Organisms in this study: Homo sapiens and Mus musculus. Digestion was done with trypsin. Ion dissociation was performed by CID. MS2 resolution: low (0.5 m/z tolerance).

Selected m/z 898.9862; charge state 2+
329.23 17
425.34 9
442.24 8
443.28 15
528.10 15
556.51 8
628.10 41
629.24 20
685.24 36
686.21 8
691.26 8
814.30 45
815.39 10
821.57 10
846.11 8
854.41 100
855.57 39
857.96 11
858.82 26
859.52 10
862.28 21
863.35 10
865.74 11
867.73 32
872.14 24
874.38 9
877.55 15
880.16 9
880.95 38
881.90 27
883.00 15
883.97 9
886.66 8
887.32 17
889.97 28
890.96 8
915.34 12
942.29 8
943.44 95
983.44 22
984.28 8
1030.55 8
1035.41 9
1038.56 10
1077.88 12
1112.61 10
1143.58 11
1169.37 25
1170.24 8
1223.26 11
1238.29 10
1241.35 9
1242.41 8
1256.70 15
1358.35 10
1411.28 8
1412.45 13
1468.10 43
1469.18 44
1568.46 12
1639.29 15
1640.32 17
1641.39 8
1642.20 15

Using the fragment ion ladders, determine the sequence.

Neutral precursor mass: 1795.958 Da, from m/z 898.9862 at charge 2+.

In the y series, reading runs from the C-terminus and begins at water plus a proton (19.018):
y ion 442.24: +423.22 = residues left unassigned
y ion 628.10: +185.86 = a gap that could be W, or A + D, or E + G, or S + V
y ion 854.41: +226.31 = a gap that could be E + P, or L/I + L/I
y ion 983.44: +129.03 = E
y ion 1112.61: +129.17 = E
y ion 1241.35: +128.74 = E
How far from the last y ion to MH+? 555.62 = perhaps Y + Y, after taking off the terminal +229.16

Here is the b series, read from the N-terminus and starting from a proton (1.007):
b1 329.23: +328.22 = V with the terminal +229.16
b ion 443.28: +114.05 = perhaps N, or G + G
b ion 685.24: +241.96 = a gap that could be E + L/I, or N + Q
b ion 814.30: +129.06 = E
b ion 943.44: +129.14 = E
b ion 1169.37: +225.93 = a gap that could be E + P, or L/I + L/I
b ion 1256.70: +87.33 = S

Between the cleavages of b 443.28 and y 1241.35, by the precursor mass: 113.34 = L/I
Between the cleavages of b 1256.70 and y 442.24, by the precursor mass: 99.03 = V

So far the sequence reads [+229.1629]-V<gap 114.05>LEEE<gap 225.93>SV<gap 423.22>, with masses in place of the unread parts. L is written for L/I.

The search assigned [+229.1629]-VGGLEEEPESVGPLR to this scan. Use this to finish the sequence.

Gap 114.05 -> GG (114.043)
Gap 225.93 -> PE (226.095)
Gap 423.22 -> GPLR (423.259)
Total: 1795.952 Da calculated, 1795.958 Da from the precursor.

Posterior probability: 99%
Fragment ions:
b1: 329.23
y4: 442.24
b3: 443.28
b4 or y10++: 556.51
y6: 628.10
y6 M+1: 629.24
b5: 685.24
b5 M+1: 686.21
b6: 814.30
b6 M+1: 815.39
y8: 854.41
y8 M+1: 855.57
parent-H2O++: 889.97
b7: 943.44
y9: 983.44
y9 M+1: 984.28
y10: 1112.61
b9: 1169.37
b9 M+1: 1170.24
y11: 1241.35
y11 M+1: 1242.41
b10: 1256.70